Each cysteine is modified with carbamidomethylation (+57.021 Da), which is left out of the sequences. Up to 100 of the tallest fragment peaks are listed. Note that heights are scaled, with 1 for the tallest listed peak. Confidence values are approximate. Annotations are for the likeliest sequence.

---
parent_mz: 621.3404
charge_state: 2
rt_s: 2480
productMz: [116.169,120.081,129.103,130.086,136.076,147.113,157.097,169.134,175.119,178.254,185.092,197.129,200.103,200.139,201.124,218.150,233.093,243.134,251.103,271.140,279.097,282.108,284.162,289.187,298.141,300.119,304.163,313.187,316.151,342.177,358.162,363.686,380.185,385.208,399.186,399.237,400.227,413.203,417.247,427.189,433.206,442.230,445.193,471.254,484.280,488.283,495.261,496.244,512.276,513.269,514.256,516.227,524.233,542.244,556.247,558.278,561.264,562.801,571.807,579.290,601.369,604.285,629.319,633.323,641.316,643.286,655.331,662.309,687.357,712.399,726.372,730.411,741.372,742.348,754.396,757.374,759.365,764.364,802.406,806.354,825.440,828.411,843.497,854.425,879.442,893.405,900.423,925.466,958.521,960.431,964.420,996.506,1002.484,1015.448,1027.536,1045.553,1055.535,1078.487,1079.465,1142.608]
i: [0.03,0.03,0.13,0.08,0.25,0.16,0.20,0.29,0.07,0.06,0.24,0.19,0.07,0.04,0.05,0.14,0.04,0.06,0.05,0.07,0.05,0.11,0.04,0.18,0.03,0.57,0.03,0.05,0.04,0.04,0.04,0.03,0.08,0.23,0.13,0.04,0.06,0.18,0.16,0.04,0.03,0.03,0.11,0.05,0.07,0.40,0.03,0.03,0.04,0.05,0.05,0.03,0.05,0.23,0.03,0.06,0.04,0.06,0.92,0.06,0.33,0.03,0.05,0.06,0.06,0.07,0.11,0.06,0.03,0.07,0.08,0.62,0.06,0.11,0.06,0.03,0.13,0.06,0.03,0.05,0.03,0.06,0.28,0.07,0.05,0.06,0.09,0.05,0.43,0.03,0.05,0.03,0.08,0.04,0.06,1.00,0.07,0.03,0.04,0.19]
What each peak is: 1045.553 = y10, 571.807 = y11^2+, 730.411 = y7, 300.119 = int. PSD, 958.521 = y9, 488.283 = y5, 601.369 = y6, 169.134 = a2, 843.497 = y8, 185.092 = int. PS, 542.244 = int. PSDIE, 157.097 = int. PS-CO, 1142.608 = y11, 197.129 = b2, 289.187 = y3, 413.203 = int. PSDI, 147.113 = y1, 417.247 = y4, 218.150 = y2, 129.103 = y1-H2O, 399.186 = b4, 655.331 = int. PSDIEI, 282.108 = int. PSD-H2O, 445.193 = int. SDIE, 130.086 = y1-NH3, 484.280 = a5, 271.140 = int. AQA, 200.103 = int. AQ, 712.399 = y7-H2O, 562.801 = y11-H2O^2+, 1027.536 = y10-H2O, 754.396 = b7, 641.316 = b6, 243.134 = int. IE, 201.124 = y2-NH3, 471.254 = y5-NH3, 512.276 = b5, 284.162 = b3, 358.162 = int. DIE, 316.151 = int. SDI, 342.177 = int. AQAA, 399.237 = y4-H2O, 200.139 = y2-H2O, 825.440 = b8, 298.141 = int. SDI-H2O
Putative peptide: VPSDIEIAQAAK
Reliability: 0.99
Next best: none in contention
Error: -0.1 ppm
Share of listed intensity explained: 73%
Bond coverage: 11 of 11
Residues the ladder does not order: none
Likely co-fragmented peptide: IQAEGDEAVGVR, 2+, precursor 622.32. Ions: 175.119 = y1, 313.187 = b3, 442.230 = b4, 802.406 = y8, 1002.484 = y10

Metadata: The origin of the sample is Moorella thermoacetica ATCC 39073. Recorded for this sample: strain: ATCC 39073. Protease for the digest: trypsin. For these measurements the instrument was Orbitrap Fusion Lumos and fragmentation was done by HCD.